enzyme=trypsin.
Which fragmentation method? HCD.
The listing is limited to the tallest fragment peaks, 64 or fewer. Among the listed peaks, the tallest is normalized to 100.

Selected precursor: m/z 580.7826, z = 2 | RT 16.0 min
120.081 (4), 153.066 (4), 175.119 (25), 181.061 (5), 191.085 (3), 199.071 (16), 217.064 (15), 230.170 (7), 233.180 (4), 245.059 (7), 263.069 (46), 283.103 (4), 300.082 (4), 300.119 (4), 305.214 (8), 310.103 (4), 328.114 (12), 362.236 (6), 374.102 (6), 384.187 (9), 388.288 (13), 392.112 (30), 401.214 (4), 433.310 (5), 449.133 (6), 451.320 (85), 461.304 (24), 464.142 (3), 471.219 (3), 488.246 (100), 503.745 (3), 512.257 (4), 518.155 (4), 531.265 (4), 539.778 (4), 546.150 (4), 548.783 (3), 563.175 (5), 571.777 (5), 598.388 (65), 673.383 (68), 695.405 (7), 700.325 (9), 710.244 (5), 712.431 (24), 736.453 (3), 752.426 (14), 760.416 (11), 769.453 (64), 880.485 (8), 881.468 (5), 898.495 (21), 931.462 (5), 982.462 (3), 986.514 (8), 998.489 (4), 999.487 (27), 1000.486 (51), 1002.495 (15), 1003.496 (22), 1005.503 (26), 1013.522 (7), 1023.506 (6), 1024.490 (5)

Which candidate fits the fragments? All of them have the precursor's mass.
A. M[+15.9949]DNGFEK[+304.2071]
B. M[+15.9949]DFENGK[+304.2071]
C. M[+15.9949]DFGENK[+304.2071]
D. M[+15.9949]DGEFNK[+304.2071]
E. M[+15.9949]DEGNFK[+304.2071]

Candidate E. Matching the b and y ions to the spectrum gives 5 for A, 5 for B, 5 for C, 7 for D and 11 for E.

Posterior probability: 99%
Annotation: 120.081 is F immonium; 199.071 is b2-CH4SO; 245.059 is b2-H2O; 263.069 is b2; 305.214 is whole tag; 328.114 is b3-CH4SO; 374.102 is b3-H2O; 392.112 is b3; 433.310 is y1-H2O; 449.133 is b4; 451.320 is y1; 546.150 is b5-NH3; 548.783 is precursor-CH4SO++; 563.175 is b5; 571.777 is precursor-H2O++; 598.388 is y2; 695.405 is y3-NH3; 710.244 is b6; 712.431 is y3; 752.426 is y4-NH3; 769.453 is y4; 880.485 is y5-H2O; 881.468 is y5-NH3; 898.495 is y5; 1013.522 is y6